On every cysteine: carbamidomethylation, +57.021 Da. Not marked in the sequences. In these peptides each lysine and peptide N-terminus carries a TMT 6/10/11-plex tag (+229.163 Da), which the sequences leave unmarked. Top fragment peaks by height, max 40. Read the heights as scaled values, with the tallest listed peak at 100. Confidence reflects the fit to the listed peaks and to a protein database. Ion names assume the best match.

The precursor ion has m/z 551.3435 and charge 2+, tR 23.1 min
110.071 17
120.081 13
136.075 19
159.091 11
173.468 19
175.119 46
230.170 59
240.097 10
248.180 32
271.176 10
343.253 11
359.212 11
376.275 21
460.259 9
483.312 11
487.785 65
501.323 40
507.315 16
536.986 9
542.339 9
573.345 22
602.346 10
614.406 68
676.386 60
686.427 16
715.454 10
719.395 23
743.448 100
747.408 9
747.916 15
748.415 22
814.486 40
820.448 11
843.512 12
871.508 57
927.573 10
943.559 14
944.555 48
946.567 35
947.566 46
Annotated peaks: 175.119 [y1], 359.212 [b1], 460.259 [b2], 573.345 [b3], 686.427 [b4], 743.448 [b5], 814.486 [b6], 927.573 [b7], 271.176 [y2-NH3], 715.454 [a5], 542.339 [prec-H2O^2], 230.170 [tag ion]
Hits:
1. ETLIGALR - confident, 99%
Molecular formula: C46[13C]4H89N12[15N]O14; Share of listed intensity explained: 32%; Taxon: Chaetomium thermophilum; Precursor neutral mass: 1100.672 Da; Stretches of unproven order: none

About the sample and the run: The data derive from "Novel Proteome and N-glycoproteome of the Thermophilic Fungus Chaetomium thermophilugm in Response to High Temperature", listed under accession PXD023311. The analysed material came from Thermochaetoides thermophila. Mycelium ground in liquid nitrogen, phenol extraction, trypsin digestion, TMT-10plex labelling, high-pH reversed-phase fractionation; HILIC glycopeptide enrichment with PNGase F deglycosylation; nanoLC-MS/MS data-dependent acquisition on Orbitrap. Conditions of this sample: strain: CGMCC 3.17990; material: mycelium; medium: CCM medium; time: 3 days growth; temperature: 30, 50 and 55 °C mixed in one TMT set; fraction: 13. Digestion protease: trypsin. Recorded with HCD fragmentation (instrument: Q Exactive Plus).